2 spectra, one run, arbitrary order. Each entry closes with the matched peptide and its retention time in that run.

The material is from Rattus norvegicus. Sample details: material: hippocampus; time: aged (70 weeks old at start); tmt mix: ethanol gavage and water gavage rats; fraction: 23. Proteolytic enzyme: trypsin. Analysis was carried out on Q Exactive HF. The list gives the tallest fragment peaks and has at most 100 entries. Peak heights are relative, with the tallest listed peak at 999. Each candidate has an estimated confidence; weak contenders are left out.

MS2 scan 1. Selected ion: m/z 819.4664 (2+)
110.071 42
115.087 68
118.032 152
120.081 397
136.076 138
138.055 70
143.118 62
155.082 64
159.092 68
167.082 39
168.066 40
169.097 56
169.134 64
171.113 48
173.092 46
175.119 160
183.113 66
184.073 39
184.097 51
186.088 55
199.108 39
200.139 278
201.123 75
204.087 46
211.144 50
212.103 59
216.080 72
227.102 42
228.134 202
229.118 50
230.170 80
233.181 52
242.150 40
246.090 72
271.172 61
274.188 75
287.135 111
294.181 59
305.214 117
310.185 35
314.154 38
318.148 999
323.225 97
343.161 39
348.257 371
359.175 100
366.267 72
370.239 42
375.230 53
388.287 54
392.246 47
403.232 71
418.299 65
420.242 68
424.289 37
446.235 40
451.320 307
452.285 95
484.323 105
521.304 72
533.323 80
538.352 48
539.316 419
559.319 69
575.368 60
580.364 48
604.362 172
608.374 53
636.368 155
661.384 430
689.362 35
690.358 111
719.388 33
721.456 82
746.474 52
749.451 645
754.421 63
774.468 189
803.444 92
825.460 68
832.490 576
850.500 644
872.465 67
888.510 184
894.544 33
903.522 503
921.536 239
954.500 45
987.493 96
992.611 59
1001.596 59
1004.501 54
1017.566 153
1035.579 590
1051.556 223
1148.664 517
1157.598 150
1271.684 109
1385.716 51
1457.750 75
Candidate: (tmtpro)-FSPLTANLMNLL
P(correct): 98%
Peak assignments: {"imm. F": 120.081, "int TAN": 287.135, "tag ion": 305.214, "int NLM": 359.175, "a1": 424.289, "b1": 452.285, "b2-H2O": 521.304, "b2": 539.316, "a3": 608.374, "b3": 636.368, "a4": 721.456, "b4": 749.451, "b5-H2O": 832.490, "b5": 850.500, "b6-H2O": 903.522, "b6": 921.536, "b7-H2O": 1017.566, "b7": 1035.579, "b8": 1148.664}
tR = 107.4 min

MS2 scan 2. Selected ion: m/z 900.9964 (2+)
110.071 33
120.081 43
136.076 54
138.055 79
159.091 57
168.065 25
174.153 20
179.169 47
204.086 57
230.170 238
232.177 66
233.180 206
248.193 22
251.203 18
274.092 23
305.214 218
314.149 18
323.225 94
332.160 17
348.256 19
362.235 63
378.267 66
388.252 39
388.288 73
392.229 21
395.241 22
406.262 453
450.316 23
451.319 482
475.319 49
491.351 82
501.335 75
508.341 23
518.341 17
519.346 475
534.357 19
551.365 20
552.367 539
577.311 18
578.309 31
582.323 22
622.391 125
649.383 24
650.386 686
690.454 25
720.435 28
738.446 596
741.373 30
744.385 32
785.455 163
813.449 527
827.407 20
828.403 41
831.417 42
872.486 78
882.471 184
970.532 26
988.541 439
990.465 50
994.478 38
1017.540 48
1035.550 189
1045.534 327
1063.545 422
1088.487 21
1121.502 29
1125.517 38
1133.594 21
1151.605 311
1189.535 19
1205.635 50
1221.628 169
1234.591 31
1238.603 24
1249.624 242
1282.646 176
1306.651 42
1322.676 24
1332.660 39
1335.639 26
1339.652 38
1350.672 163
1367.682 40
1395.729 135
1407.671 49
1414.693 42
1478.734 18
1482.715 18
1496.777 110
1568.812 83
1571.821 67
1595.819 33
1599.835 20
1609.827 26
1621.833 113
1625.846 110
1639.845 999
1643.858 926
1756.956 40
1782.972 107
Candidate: (tmtpro)-TLMYSYWTK(tmtpro)
P(correct): 99%
Peak assignments: {"imm. Y": 136.076, "imm. W": 159.091, "tag ion": 305.214, "a1": 378.267, "b1": 406.262, "y1": 451.319, "a2": 491.351, "b2-H2O": 501.335, "b2": 519.346, "y2-H2O": 534.357, "y2": 552.367, "a3": 622.391, "b3": 650.386, "y3-H2O": 720.435, "y3": 738.446, "a4": 785.455, "b4": 813.449, "b5-H2O": 882.471, "y5-H2O": 970.532, "y5": 988.541, "a6": 1035.550, "b6-H2O": 1045.534, "b6": 1063.545, "y6-H2O": 1133.594, "y6": 1151.605, "a7": 1221.628, "b7": 1249.624, "y7": 1282.646, "a8": 1322.676, "b8-H2O": 1332.660, "b8": 1350.672, "y8": 1395.729}
tR = 78.6 min